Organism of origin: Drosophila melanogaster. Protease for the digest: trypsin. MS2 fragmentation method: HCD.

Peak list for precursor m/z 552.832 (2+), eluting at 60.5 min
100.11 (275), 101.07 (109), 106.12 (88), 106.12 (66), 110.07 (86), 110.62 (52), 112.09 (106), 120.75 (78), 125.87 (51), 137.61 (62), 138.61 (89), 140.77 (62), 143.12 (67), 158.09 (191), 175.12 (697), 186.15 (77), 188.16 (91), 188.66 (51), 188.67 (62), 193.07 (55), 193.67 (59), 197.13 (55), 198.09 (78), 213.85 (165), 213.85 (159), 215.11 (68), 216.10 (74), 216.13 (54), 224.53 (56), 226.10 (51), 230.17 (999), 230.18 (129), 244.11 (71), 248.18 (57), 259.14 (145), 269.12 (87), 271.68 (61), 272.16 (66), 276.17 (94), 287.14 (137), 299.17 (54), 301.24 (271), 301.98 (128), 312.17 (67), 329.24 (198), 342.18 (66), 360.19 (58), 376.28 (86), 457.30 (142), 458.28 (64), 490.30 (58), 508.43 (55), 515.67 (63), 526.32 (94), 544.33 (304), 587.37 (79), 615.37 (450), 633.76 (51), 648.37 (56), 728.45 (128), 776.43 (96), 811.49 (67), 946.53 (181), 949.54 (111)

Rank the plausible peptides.
1. [+229.1629]-VQSALTTR [99%]

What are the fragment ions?
101.07	Imm-Q
112.09	Imm-R-17
158.09	y_1-17
175.12	y_1
230.17	tag ion
259.14	y_2-17
269.12	internal-QSA-18
272.16	internal-SAL
276.17	y_2
287.14	internal-QSA
301.24	a_1
329.24	b_1
360.19	y_3-17
457.30	b_2
490.30	y_4
526.32	b_3-18
544.33	b_3
587.37	a_4
615.37	b_4
648.37	y_6
728.45	b_5
776.43	y_7
811.49	b_6-18

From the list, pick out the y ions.
y1, y2, y4, y6 and y7.

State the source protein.
Charged multivesicular body protein 1, isoform A (Chmp1, Q95SH2), residues 81 to 88.

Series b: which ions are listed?
b1, b2, b3, b4 and b5.